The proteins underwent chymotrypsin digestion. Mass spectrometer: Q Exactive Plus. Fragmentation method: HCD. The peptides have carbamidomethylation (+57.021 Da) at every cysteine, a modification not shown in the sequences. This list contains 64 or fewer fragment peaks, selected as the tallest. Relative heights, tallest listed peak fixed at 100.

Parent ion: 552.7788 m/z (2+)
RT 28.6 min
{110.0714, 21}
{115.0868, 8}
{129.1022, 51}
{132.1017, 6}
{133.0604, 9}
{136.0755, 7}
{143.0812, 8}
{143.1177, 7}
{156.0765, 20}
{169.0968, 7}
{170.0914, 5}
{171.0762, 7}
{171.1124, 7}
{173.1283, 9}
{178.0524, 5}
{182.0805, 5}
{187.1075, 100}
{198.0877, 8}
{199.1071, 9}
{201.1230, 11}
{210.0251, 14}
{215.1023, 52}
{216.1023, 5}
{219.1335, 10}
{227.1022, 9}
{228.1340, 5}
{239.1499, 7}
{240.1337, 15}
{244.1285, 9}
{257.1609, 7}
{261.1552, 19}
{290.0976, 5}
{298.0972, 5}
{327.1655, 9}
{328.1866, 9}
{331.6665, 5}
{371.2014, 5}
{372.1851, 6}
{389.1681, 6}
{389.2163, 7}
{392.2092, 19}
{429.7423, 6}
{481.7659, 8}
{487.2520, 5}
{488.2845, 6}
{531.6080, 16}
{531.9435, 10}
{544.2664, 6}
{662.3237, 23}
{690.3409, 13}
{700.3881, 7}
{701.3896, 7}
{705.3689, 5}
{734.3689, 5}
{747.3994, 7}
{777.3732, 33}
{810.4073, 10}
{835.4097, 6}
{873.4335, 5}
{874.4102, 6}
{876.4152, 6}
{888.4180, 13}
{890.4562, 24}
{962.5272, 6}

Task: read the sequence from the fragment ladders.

For the precursor at m/z 552.7788 in charge state 2+, the neutral mass is 1103.543 Da.

y ions in order from the C-terminus, measured from water plus a proton (19.018):
y1 133.0604: +114.0426 = N
y2 261.1552: +128.0948 = K
y3 389.2163: +128.0611 = Q
y4 488.2845: +99.0682 = V
y6 690.3409: +202.0564 = a gap (could be D + S, in either order)
y7 777.3732: +87.0323 = S
y8 890.4562: +113.0830 = L/I
Delta (MH+ - last y): 214.09 = a gap (could be D + V, in either order)

b series | from N-terminus | start H+ (1.007):
b2 215.1023: +214.0950 = a gap (could be D + V, in either order)
b3 328.1866: +113.0843 = L/I

From these steps alone: {214.0950}LS{202.0564}VQKN. Each L may be isoleucine.

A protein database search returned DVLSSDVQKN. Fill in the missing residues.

The gap of 214.0950 is DV, calculated 214.095.
The gap of 202.0564 is SD, calculated 202.059.
The peptide's calculated mass is 1103.546 Da.

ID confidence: 0.99
Ion assignments: 133.0604 (y(1)) | 187.1075 (a(2)) | 215.1023 (b(2)) | 244.1285 (y(2)-NH3) | 261.1552 (y(2)) | 290.0976 (int(SSD)) | 328.1866 (b(3)) | 371.2014 (y(3)-H2O) | 372.1851 (y(3)-NH3) | 389.1681 (int(SSDV)) | 389.2163 (y(3)) | 488.2845 (y(4)) | 544.2664 (precursor-NH3++) | 690.3409 (y(6)) | 777.3732 (y(7)) | 873.4335 (y(8)-NH3) | 890.4562 (y(8))